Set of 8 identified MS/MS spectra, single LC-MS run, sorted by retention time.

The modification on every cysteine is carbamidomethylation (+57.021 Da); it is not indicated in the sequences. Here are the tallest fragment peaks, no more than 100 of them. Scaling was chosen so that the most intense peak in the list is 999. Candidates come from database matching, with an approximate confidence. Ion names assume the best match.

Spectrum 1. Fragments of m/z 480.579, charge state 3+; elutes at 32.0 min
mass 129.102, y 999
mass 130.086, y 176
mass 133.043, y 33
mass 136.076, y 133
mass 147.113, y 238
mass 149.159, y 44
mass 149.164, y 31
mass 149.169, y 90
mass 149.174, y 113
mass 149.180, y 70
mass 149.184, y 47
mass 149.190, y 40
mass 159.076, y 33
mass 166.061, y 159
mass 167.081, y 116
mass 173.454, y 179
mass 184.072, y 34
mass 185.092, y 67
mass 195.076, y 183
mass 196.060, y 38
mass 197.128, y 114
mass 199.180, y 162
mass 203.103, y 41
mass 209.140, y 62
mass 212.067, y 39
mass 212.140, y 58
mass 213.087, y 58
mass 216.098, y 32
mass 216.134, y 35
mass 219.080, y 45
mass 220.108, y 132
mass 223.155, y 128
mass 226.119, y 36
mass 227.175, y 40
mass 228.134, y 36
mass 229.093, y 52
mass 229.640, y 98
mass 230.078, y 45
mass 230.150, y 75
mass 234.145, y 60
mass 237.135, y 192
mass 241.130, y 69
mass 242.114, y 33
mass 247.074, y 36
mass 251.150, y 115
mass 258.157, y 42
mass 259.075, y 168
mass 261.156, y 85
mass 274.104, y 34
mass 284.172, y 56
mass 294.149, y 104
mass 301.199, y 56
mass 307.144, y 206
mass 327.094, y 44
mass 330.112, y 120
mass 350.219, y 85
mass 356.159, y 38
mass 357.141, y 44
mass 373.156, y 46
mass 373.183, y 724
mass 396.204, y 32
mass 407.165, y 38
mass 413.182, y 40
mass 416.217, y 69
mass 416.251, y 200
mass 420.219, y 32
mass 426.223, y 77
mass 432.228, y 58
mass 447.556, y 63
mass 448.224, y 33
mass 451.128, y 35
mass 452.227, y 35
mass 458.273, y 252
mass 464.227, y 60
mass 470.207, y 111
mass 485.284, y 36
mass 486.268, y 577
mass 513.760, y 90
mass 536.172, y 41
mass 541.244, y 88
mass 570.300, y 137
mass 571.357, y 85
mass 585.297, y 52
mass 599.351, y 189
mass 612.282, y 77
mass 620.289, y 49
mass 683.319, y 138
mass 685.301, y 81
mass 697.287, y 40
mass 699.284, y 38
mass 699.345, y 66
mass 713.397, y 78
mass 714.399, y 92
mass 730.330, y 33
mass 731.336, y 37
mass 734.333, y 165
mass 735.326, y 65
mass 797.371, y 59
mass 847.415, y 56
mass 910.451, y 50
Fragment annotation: 129.10 is y1-H2O, 130.09 is y1-NH3, 136.08 is immonium Y, 147.11 is y1, 209.14 is a2, 230.15 is y2-CH4SO, 237.14 is b2, 294.15 is y2, 350.22 is b3, 432.23 is y7-CH4SO++, 447.56 is y10+++, 464.23 is y7++
Peptide candidates:
* VHLYHRPNEM[+15.9949]K	90%

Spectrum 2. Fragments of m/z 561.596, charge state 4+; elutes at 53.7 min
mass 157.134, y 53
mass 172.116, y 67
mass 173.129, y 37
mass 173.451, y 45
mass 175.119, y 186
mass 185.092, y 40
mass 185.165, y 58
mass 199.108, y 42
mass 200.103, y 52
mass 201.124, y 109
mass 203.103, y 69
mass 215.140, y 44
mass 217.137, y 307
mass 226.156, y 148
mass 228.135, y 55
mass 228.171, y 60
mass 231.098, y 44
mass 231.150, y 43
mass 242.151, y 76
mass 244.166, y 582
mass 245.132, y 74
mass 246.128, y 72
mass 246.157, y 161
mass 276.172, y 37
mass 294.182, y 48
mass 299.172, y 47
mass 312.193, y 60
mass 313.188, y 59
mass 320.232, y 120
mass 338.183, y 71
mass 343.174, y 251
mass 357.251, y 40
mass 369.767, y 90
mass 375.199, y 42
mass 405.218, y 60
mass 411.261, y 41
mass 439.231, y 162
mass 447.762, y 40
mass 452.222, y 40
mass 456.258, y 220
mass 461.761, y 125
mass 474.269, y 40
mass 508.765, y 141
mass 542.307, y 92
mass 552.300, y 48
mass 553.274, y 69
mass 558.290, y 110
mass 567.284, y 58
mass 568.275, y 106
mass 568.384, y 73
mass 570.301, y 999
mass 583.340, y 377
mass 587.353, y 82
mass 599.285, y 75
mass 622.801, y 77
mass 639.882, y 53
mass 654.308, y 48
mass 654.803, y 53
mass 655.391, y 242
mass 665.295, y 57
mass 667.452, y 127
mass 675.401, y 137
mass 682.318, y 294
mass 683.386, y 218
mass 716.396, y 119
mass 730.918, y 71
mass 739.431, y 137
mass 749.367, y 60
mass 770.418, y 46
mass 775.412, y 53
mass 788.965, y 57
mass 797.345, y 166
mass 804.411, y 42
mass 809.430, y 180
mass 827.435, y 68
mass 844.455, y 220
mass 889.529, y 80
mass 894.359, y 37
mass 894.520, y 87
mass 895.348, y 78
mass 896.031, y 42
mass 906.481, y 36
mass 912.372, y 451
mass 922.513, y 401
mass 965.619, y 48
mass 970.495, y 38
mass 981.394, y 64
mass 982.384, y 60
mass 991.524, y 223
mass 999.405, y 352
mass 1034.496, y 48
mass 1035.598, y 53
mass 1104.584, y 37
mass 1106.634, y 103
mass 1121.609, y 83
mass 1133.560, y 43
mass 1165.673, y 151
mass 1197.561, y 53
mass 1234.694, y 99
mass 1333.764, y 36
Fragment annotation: 226.16 is y2-H2O, 228.17 is b2, 244.17 is y2, 357.25 is y3, 583.34 is y10++, 639.88 is y11++, 667.45 is b6, 675.40 is y12++, 730.92 is y13-NH3++, 739.43 is y13++, 788.97 is y14++, 896.03 is y16++, 965.62 is b9, 1165.67 is y10
Peptide candidates:
* VKKPTIVQAIPNRKPSEIPK	90%

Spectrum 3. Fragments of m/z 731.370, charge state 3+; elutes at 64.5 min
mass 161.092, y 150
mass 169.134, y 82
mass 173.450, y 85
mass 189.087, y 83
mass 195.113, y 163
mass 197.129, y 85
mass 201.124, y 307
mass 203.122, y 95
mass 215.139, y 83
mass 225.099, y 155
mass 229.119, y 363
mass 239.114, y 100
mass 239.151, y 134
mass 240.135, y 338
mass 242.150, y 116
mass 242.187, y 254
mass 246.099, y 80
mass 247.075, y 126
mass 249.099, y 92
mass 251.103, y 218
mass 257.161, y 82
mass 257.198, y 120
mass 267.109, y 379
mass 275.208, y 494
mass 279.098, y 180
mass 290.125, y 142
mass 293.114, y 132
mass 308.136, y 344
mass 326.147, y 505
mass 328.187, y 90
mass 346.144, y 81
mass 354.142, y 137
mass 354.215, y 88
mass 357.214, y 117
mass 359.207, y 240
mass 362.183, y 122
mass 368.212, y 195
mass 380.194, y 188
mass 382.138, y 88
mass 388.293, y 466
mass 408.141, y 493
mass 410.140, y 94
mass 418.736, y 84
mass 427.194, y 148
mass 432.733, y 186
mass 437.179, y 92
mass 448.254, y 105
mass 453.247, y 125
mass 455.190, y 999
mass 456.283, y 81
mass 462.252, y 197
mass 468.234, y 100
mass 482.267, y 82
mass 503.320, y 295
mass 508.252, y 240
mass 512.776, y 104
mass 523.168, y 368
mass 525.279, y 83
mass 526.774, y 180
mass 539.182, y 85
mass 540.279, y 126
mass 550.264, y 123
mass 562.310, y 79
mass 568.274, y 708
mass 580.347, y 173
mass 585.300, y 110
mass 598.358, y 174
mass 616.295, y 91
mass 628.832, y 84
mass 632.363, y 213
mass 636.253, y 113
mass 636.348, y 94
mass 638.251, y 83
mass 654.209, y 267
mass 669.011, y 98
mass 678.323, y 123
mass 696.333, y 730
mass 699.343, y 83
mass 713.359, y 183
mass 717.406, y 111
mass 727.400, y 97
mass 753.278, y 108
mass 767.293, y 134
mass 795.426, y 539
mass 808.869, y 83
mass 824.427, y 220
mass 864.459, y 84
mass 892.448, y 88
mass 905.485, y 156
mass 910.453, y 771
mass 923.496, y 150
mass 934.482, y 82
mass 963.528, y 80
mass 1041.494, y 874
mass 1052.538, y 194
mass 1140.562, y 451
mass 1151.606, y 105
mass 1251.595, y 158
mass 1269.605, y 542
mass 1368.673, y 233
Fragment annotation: 161.09 is a2, 189.09 is b2, 201.12 is internal VE-CO, 225.10 is internal SH, 229.12 is internal VE, 239.11 is internal HE-CO, 242.15 is internal IQ, 242.19 is internal LK, 247.08 is internal MD, 249.10 is internal HE-H2O, 251.10 is internal DY-CO, 257.16 is internal QK, 257.20 is y2-H2O, 267.11 is internal HE, 275.21 is y2, 279.10 is internal DY, 293.11 is internal YE, 308.14 is b3-H2O, 326.15 is b3, 328.19 is internal VEV, 346.14 is internal VMD, 354.14 is internal SHE, 357.21 is internal KVE, 362.18 is internal HEI-H2O, 380.19 is internal HEI, 388.29 is y3, 408.14 is internal DYE, 410.14 is internal MDY, 427.19 is a4, 437.18 is b4-H2O, 453.25 is b8-H2O++, 455.19 is b4, 456.28 is internal KVEV, 462.25 is b8++, 503.32 is y4, 508.25 is internal HEIQ, 523.17 is internal DYED, 526.77 is b9++, 539.18 is internal MDYE, 540.28 is a5, 550.26 is b5-H2O, 568.27 is b5, 632.36 is y5, 678.32 is b6-H2O, 696.33 is b6, 699.34 is b12++, 795.43 is y6, 824.43 is b7, 892.45 is y7-H2O, 905.49 is b8-H2O, 910.45 is y7, 923.50 is b8, 1041.49 is y8, 1052.54 is b9, 1140.56 is y9, 1151.61 is b10, 1251.60 is y10-H2O, 1269.61 is y10, 1368.67 is y11
Peptide candidates:
* TSHEIQKVEVMDYEDLKK	99%

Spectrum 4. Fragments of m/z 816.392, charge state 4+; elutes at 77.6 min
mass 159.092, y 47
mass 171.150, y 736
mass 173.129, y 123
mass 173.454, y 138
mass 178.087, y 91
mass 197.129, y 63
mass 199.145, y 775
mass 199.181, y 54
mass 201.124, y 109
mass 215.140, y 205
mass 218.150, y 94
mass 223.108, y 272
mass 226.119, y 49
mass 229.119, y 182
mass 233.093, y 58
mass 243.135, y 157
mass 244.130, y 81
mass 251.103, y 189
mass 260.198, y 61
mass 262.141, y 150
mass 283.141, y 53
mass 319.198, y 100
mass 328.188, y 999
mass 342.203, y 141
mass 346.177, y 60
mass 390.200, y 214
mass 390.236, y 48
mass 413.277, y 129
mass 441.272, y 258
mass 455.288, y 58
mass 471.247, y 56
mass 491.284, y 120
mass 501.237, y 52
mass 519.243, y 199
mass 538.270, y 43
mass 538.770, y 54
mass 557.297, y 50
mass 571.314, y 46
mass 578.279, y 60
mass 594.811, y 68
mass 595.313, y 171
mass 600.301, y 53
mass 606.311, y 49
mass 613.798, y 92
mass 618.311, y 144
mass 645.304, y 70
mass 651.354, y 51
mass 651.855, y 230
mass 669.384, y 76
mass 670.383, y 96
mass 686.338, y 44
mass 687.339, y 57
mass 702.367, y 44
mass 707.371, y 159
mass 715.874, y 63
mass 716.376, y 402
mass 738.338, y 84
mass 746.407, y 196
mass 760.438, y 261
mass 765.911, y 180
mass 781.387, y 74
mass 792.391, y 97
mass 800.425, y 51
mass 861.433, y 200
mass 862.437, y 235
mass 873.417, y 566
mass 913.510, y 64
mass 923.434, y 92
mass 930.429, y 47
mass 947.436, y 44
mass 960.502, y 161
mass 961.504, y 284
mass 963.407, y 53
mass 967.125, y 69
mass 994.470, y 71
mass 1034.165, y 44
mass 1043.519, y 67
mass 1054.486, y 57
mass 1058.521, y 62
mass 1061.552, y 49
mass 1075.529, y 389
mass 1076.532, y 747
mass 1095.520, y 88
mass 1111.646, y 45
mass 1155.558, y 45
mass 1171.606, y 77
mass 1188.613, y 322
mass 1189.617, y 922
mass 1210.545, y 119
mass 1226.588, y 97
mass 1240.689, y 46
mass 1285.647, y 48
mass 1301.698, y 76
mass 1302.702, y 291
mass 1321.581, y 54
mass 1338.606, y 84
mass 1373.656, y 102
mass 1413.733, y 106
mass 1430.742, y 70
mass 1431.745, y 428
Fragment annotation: 159.09 is immonium W, 201.12 is y2-NH3, 218.15 is y2, 223.11 is a2, 233.09 is b2-H2O, 251.10 is b2, 319.20 is y3, 346.18 is b3-H2O, 390.24 is y4, 491.28 is y5, 606.31 is y6, 738.34 is y13++, 792.39 is y7, 923.43 is y8, 967.13 is y26+++, 994.47 is y9, 1095.52 is y10, 1210.55 is y11, 1321.58 is y12-NH3, 1338.61 is y12
Peptide candidates:
* YSISTLNDHGVKTEELHQDTAMWDTATAK	90%
Probably co-isolated: VVEILDVDKVEGADK, 2+, precursor 814.94. Ions: 199.15 is b2, 262.14 is y2, 328.19 is b3, 390.20 is y4, 441.27 is b4, 519.24 is y5, 618.31 is y6, 669.38 is b6, 746.41 is y7, 861.43 is y8, 960.50 is y9, 1075.53 is y10, 1188.61 is y11, 1301.70 is y12, 1430.74 is y13

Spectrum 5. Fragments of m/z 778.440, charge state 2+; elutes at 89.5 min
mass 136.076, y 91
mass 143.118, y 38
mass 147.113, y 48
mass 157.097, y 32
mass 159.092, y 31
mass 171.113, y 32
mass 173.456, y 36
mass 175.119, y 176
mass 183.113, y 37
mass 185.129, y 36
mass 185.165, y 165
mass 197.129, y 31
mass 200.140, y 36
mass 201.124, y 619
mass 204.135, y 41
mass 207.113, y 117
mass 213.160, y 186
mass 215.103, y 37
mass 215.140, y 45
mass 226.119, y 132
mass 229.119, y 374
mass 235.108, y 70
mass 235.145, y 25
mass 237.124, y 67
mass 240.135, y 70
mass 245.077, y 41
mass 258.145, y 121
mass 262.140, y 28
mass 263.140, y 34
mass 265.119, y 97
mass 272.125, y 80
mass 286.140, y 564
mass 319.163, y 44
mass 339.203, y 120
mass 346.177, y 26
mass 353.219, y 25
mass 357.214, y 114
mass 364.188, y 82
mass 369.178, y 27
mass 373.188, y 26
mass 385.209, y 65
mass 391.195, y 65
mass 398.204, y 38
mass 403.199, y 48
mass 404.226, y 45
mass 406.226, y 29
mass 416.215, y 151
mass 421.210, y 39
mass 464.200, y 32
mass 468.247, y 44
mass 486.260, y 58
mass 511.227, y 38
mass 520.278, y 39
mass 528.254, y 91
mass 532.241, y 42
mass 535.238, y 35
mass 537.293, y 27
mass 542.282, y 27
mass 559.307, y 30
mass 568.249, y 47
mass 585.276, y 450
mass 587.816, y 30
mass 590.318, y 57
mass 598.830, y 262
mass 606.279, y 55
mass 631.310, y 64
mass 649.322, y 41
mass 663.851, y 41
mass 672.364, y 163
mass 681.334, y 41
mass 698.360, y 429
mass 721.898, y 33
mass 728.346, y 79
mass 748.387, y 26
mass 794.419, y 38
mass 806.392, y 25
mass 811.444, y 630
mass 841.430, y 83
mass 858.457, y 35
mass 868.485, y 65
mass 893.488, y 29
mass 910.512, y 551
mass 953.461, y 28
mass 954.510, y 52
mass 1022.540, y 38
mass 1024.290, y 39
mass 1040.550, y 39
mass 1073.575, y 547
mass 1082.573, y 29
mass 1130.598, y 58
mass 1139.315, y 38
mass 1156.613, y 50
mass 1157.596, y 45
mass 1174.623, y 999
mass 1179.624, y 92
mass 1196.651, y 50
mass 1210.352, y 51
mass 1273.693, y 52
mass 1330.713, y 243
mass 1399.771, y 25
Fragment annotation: 175.12 is y1, 185.17 is a2, 213.16 is b2, 364.19 is y6-H2O++, 373.19 is y6++, 542.28 is y4-NH3, 559.31 is y4, 590.32 is y10-NH3++, 598.83 is y10++, 663.85 is y11-NH3++, 672.36 is y11++, 721.90 is y12++, 728.35 is y6-NH3, 841.43 is y7-NH3, 858.46 is y7, 954.51 is y8-NH3, 1082.57 is y9-NH3, 1179.62 is y10-NH3, 1196.65 is y10
Peptide candidates:
* IVFPQILGENNRR	99%

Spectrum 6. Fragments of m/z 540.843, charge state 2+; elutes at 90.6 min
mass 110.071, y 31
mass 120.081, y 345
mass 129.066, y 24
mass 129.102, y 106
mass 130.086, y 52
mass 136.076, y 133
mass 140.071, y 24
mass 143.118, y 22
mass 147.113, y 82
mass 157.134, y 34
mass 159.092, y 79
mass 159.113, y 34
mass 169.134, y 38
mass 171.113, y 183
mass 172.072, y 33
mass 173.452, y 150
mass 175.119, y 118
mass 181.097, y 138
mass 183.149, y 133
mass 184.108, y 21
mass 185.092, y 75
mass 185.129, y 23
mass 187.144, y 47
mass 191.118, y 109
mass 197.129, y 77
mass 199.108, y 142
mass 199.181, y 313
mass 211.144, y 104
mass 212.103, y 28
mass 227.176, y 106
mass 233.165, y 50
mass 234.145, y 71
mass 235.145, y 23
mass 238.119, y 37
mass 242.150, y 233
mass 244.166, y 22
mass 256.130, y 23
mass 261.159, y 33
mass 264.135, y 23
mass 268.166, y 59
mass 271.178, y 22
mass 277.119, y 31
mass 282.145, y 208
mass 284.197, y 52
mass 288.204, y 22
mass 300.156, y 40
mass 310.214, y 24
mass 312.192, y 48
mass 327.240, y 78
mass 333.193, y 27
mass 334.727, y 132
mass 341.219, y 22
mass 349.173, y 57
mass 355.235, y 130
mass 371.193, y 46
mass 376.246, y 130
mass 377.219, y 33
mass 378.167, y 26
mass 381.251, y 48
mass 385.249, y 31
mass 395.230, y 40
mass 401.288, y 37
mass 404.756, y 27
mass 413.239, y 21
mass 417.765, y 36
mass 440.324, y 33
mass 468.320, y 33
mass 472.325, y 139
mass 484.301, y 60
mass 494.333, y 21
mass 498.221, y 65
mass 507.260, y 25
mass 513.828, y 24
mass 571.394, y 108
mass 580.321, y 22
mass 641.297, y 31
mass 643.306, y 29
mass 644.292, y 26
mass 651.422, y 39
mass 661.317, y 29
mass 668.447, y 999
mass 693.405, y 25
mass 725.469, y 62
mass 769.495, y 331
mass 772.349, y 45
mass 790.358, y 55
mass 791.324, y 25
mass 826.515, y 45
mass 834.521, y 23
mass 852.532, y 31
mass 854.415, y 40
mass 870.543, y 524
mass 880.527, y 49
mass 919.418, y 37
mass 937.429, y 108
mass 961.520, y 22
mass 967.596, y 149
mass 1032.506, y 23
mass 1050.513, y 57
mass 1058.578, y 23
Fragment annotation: 143.12 is internal VA-CO, 157.13 is internal AL-CO, 169.13 is internal PV-CO, 171.11 is internal VA, 175.12 is y1, 181.10 is internal PT-H2O, 183.15 is a2, 185.13 is internal AL, 197.13 is internal PV, 199.11 is internal PT, 199.18 is internal LL-CO, 211.14 is b2, 227.18 is internal LL, 268.17 is internal PVA, 271.18 is y2-NH3, 282.15 is internal PTT-H2O, 284.20 is a3, 288.20 is y2, 300.16 is internal PTT, 312.19 is b3, 334.73 is y6++, 376.25 is y7-H2O++, 381.25 is internal PVAL, 385.25 is y7++, 395.23 is b4-H2O, 401.29 is y3, 413.24 is b4, 472.33 is y4, 484.30 is y9++, 494.33 is internal PVALL, 571.39 is y5, 651.42 is y6-NH3, 668.45 is y6, 769.50 is y7, 852.53 is y8-H2O, 870.54 is y8, 967.60 is y9
Peptide candidates:
* LPTTPVALLR	99%

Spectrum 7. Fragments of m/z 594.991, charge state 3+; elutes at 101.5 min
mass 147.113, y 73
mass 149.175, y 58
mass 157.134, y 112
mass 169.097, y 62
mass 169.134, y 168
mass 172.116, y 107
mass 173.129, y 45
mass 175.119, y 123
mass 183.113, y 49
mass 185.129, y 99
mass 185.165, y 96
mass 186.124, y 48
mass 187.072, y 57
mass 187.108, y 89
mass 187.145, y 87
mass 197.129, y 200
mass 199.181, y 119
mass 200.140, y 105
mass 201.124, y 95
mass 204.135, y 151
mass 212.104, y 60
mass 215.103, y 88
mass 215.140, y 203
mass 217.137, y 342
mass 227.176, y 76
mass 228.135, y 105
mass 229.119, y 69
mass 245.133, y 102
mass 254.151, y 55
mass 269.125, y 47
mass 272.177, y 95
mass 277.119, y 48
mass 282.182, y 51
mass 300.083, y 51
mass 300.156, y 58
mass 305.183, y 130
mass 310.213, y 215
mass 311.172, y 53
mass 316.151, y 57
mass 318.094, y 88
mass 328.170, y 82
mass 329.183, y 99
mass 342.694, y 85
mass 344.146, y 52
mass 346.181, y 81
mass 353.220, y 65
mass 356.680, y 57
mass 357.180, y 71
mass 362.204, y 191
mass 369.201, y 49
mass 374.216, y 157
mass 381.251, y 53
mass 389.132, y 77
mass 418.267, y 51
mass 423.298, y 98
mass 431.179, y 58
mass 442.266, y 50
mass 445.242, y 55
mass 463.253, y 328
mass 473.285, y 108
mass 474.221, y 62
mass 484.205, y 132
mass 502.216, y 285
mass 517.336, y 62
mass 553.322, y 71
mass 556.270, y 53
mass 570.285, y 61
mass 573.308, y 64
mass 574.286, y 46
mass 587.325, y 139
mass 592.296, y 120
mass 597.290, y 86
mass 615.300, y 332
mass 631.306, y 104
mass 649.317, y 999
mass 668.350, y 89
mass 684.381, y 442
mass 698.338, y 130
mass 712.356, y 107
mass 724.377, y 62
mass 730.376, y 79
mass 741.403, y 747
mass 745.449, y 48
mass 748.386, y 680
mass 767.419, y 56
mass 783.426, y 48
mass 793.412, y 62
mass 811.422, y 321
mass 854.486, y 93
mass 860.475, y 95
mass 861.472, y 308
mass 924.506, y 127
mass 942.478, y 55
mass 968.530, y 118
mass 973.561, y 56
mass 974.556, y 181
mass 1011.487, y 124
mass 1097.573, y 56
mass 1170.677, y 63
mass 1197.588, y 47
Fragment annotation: 175.12 is y1, 217.14 is a2, 245.13 is b2, 269.13 is internal GPN, 311.17 is internal PNV, 328.17 is b3-H2O, 329.18 is internal TIN, 342.69 is y6++, 346.18 is b3, 357.18 is internal NLE, 374.22 is y3, 442.27 is internal ITIN, 473.29 is y4, 573.31 is b5, 587.33 is y5, 684.38 is y6, 724.38 is y7-NH3, 741.40 is y7, 854.49 is y8, 968.53 is y9, 1097.57 is y10
Peptide candidates:
* MITINLENIGPNVAQR	99%
Probably co-isolated: IADSDLPVLIVGETGTGK, 3+, precursor 595.66. Ions: 147.11 is y1, 185.13 is b2, 204.14 is y2, 300.16 is b3, 305.18 is y3, 362.20 is y4, 463.25 is y5, 502.22 is b5, 592.30 is y6, 615.30 is b6, 649.32 is y7, 712.36 is b7, 748.39 is y8, 811.42 is b8, 861.47 is y9, 924.51 is b9, 974.56 is y10, 1170.68 is y12

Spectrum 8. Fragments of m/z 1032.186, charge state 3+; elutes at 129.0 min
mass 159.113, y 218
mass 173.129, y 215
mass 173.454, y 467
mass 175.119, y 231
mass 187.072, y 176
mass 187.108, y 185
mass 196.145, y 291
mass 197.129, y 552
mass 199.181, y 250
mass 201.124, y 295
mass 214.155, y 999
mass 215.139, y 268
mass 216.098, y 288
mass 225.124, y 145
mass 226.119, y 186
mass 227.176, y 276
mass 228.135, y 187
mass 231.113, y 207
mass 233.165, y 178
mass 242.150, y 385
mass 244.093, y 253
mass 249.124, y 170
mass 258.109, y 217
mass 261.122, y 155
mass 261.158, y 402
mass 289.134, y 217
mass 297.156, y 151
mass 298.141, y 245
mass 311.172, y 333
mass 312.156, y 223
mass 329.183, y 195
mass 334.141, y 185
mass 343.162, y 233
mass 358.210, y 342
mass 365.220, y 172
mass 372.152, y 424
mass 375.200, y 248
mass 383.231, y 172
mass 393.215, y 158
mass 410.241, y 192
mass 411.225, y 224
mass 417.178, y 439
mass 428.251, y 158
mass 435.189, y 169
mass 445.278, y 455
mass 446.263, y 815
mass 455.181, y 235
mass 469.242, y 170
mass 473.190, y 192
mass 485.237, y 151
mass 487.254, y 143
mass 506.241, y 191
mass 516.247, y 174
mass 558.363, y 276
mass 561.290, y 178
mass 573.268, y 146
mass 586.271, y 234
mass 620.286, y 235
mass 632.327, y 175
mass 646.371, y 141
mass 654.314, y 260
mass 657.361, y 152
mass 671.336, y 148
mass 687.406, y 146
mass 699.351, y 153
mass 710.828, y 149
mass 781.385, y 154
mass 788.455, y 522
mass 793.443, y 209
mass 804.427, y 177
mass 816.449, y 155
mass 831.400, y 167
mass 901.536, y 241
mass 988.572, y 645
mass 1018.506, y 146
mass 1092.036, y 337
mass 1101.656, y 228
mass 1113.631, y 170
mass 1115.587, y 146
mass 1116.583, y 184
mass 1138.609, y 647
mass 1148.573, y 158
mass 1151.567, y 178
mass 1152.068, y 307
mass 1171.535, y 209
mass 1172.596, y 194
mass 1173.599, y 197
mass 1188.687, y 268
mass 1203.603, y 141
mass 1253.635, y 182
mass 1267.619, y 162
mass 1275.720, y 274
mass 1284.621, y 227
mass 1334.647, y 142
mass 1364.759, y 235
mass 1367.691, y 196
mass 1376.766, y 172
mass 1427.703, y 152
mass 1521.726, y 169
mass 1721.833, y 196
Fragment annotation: 214.16 is a2, 225.12 is b2-NH3, 242.15 is b2, 261.16 is y2, 311.17 is b3-H2O, 312.16 is b3-NH3, 329.18 is b3, 343.16 is internal VNE, 372.15 is internal NEQ, 375.20 is y3, 410.24 is b4-H2O, 411.23 is b4-NH3, 428.25 is b4, 485.24 is internal NEQI, 506.24 is y4, 516.25 is internal TREE, 620.29 is y5, 654.31 is b6-NH3, 671.34 is b6, 781.39 is b7-H2O, 1018.51 is y17++, 1092.04 is y18++, 1148.57 is y19++, 1173.60 is b10, 1203.60 is y20-H2O++, 1521.73 is y12, 1721.83 is y14
Peptide candidates:
* QISVNEQIFNSISLSITREEWNMNNK	85%
* something unlisted	15%

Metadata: Source organism: Fusobacterium nucleatum subsp. nucleatum ATCC 23726. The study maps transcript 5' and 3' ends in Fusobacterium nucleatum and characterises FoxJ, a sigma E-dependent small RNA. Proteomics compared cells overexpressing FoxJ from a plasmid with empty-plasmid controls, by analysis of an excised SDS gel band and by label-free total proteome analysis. The proteins were cleaved with trypsin. Instrument used: Orbitrap Fusion. Fragmentation used: HCD.